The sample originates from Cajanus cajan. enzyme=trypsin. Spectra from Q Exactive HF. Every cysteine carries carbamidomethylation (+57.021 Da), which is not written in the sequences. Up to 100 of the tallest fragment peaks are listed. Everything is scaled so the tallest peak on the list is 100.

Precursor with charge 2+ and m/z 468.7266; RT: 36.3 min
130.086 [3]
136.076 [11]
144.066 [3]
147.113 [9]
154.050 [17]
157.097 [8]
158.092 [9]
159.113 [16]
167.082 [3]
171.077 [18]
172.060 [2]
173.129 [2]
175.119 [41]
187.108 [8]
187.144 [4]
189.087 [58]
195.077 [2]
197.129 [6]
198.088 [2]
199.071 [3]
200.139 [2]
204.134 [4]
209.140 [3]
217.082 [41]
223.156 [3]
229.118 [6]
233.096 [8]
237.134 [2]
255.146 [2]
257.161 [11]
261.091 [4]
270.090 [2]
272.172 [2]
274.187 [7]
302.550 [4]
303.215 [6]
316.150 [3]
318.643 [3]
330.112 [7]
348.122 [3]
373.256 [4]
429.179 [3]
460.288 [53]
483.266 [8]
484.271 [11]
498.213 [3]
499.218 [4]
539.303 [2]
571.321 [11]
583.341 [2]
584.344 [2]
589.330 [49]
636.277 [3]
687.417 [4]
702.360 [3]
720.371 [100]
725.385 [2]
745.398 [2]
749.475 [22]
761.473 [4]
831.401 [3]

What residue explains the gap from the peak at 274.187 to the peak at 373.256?
Observed difference: 99.069. Matching residue: valine (V). Residue mass: 99.068.

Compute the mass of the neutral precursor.
Subtract 1.00728 from the m/z and multiply the result by 2: 935.439 Da.

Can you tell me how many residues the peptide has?
Residues: 8.

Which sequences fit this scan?
1. SEMESVVR [0.99]

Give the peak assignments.
y1-NH3 = 158.092; int SV-CO = 159.113; y1 = 175.119; int SV = 187.108; a2 = 189.087; b2-H2O = 199.071; b2 = 217.082; int EM-CO = 233.096; y2-NH3 = 257.161; int EM = 261.091; y2 = 274.187; int ESV = 316.150; b3-H2O = 330.112; b3 = 348.122; y3 = 373.256; y4 = 460.288; y5-H2O = 571.321; y5 = 589.330; y6-H2O = 702.360; y6 = 720.371; y7-H2O = 831.401

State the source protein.
RING-type E3 ubiquitin transferase (KK1_038370, A0A151RCF3), residues 108 to 115.

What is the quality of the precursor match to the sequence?
theoretical_mz=468.7264; error=+0.4 ppm.

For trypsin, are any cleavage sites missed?
The peptide contains none.

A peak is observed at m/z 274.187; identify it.
m/z: 274.187 | Ion: y2 | Description: the last 2 residues (VR), charge 1+